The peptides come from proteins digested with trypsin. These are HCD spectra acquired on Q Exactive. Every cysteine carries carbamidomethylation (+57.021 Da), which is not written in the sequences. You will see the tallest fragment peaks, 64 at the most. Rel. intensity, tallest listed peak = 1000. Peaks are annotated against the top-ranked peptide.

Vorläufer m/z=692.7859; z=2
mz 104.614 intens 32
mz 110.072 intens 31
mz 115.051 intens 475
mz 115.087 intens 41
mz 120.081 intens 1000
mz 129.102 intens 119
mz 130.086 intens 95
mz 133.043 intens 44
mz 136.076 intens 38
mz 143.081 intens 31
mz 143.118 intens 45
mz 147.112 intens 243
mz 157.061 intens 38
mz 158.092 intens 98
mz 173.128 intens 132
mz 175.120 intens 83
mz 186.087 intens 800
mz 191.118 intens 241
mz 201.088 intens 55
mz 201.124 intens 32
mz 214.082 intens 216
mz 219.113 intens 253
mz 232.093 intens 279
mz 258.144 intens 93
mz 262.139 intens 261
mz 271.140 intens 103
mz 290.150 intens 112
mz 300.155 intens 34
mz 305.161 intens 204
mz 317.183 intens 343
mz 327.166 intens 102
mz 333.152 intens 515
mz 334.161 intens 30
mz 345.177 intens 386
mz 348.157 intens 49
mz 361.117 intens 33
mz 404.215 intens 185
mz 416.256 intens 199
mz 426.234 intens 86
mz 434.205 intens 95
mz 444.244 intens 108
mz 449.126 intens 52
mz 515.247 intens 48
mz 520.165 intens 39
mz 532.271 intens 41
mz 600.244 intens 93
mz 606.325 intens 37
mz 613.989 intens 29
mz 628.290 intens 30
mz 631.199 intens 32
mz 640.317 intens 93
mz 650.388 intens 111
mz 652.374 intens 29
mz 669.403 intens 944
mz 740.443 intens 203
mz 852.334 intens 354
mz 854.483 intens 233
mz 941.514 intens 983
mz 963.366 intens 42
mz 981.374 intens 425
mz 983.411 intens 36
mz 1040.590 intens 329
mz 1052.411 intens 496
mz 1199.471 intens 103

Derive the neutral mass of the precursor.
1383.557 Da, obtained as 2 × (m/z − 1.00728).

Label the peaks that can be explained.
[(147.112, "y_1 +K"), (262.139, "y_2 +D"), (404.215, "y_4 +AA"), (532.271, "y_5 +Q"), (852.334, "y_7 +CC"), (1199.471, "y_10 +FAE"), (600.244, "y_10++"), (115.051, "b_1 +(carb)-A"), (186.087, "b_2 +A"), (333.152, "b_3 +F"), (1052.411, "b_9"), (129.102, "y_1-H2O"), (130.086, "y_1-NH3"), (515.247, "y_5-NH3"), (963.366, "y_8-H2O"), (158.092, "a_2"), (305.161, "a_3"), (115.087, "internal AA-CO"), (143.081, "internal AA"), (191.118, "internal AF-CO"), (201.088, "internal AE"), (219.113, "internal AF"), (271.140, "internal QAA"), (290.150, "internal AFA"), (348.157, "internal FAE"), (361.117, "internal AEC"), (449.126, "internal CCQ"), (520.165, "internal CCQA"), (120.081, "imm F"), (133.043, "imm C(cam)")]

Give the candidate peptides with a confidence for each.
(carb)-AAFAECCQAADK
Confidence: high, 85%
Lower-ranked matches: none in contention

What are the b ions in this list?
b1, b2, b3 and b9.

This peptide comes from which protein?
Albumin (ALB, Q28522), residues 179 to 190 (other genes whose proteins hold it: 1).

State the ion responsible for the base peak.
mz=120.081; ion=imm F; description=the immonium ion of phenylalanine